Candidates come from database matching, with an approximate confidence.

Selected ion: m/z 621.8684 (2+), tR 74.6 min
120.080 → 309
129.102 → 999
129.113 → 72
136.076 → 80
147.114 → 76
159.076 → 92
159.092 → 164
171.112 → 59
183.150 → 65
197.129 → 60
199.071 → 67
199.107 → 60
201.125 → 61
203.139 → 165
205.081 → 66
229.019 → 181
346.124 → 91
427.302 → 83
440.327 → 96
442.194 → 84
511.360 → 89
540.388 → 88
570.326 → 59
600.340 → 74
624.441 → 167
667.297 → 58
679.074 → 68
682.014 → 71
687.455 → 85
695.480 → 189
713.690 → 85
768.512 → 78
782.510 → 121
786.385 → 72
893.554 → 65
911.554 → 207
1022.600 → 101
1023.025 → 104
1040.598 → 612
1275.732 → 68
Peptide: KVLVALASEELA
Estimated probability: 99%
PTMs: none
Chemical formula: C56H99N13O18
Calculated monoisotopic mass: 1241.7231 Da
Precursor error: -0.7 ppm
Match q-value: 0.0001
Protein: Extended synaptotagmin-2 (ESYT2, A0FGR8)
Position in protein: 890-901
Species: Homo sapiens
Observed mass: 1241.722 Da
Interpreted peaks:
y2 203.139
b4 440.327
b5 511.360
b6 624.441
b7 695.480
b8 782.510
b9 911.554
b10 1040.598
internal-SEE 346.124

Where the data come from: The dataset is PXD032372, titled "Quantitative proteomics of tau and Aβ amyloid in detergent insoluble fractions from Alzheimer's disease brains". organism=Homo sapiens. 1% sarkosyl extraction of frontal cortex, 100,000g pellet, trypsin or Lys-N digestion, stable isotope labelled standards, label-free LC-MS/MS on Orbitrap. Recorded for this sample: material: frontal cortex; clinical group: Alzheimer's disease. The protein sample was treated with Lys-N for digestion. Fragmentation by HCD; spectra measured on Orbitrap Eclipse.